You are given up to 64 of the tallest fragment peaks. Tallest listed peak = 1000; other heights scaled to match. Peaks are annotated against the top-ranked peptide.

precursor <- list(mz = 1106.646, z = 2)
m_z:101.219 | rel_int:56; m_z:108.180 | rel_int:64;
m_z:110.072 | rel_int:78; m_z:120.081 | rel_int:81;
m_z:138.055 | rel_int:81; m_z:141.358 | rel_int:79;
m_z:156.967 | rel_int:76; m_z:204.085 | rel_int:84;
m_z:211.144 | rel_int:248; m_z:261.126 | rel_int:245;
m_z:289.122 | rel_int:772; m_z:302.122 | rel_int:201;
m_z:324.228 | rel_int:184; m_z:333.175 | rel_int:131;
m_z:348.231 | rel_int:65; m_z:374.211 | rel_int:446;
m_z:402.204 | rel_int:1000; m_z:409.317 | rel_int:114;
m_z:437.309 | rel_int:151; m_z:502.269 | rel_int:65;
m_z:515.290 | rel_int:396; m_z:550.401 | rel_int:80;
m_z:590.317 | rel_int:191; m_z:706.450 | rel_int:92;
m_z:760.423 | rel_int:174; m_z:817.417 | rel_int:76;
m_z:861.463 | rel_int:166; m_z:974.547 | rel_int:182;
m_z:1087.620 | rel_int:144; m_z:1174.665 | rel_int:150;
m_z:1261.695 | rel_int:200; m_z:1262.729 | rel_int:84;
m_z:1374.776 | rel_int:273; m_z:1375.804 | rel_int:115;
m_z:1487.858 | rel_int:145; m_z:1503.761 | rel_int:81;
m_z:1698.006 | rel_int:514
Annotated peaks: y(3) +DAK 333.175, y(6) +SGL 590.317, y(8) +GL 760.423, y(9) +T 861.463, y(10) +I 974.547, y(11) +L 1087.620, y(12) +S 1174.665, y(13) +S 1261.695, y(14) +I 1374.776, y(15) +I 1487.858, y(17) +PL 1698.006, b(2) +(fo)-M(ox)L 289.122, b(3) +I 402.204, b(4) +L 515.290, a(2) 261.126, a(3) 374.211, int LP 211.144, int ILP 324.228, int LILP 437.309
Likeliest peptide: (fo)-M(ox)LILPLIISSLITGLSGLDAK (0.85)
Modifications: formylation on the N-terminus and oxidation on M1; Calculated mass: 2211.2800 Da; Explained intensity: 78%; Bonds covered: 13 of 20; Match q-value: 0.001; Protein: Excitatory amino acid transporter 2 (Slc1a2, P43006); Protein's organism: Mus musculus; Neutral mass: 2211.277 Da; Residues whose order the peaks leave open: M1-L2, P5-L6, G14-L15, S16-L18, D19-K21

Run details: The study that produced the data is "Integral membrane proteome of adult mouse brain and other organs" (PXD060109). In terms of species, the sample is from Mus musculus. Conditions of this sample: genotype: wild type; material: forebrain; extract: integral membrane fraction (carbonate-extracted); time: adult. The digestion used trypsin.